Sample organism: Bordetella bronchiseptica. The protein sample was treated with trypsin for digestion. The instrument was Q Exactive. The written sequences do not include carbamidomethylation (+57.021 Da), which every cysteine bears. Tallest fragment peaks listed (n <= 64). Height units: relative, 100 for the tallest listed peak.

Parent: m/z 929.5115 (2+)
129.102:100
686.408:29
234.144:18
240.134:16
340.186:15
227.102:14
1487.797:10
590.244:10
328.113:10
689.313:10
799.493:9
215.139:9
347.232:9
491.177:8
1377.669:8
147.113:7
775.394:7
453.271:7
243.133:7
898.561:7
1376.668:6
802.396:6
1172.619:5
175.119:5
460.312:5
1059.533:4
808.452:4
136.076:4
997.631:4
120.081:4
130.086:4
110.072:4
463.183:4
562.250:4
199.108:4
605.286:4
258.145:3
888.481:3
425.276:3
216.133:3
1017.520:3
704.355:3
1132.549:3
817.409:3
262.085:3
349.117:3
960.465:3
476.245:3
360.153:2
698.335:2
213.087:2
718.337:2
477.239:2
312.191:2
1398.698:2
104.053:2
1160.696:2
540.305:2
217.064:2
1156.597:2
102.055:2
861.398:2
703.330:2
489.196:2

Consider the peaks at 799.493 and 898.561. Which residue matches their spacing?
The distance between the peaks is 99.068, which fits the residue mass of valine (V), 99.068.

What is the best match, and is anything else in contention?
LEKPDDYVVLPEIISK
Confidence: 0.99

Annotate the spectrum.
147.11 → y1
234.14 → y2
347.23 → y3
460.31 → y4
686.41 → y6
799.49 → y7
898.56 → y8
997.63 → y9
1160.70 → y10
1487.80 → y13
808.45 → y14^2
243.13 → b2
698.34 → b6
861.40 → b7
960.47 → b8
1059.53 → b9
1172.62 → b10
129.10 → y1-H2O
130.09 → y1-NH3
216.13 → y2-H2O
215.14 → a2
328.11 → internal PDD
340.19 → internal LPE
453.27 → internal LPEI
491.18 → internal PDDY
540.31 → internal PEIIS
590.24 → internal PDDYV
689.31 → internal PDDYVV
102.06 → E immonium
136.08 → Y immonium
Probable second peptide in the scan: M[Oxidation]SMNPFDEIAVEEATR/2 at m/z 928.41, with y1 175.12, y4 476.25, y5 605.29, y6 704.36, y7 775.39, y8 888.48, y9 1017.52, y10 1132.55, y12 1376.67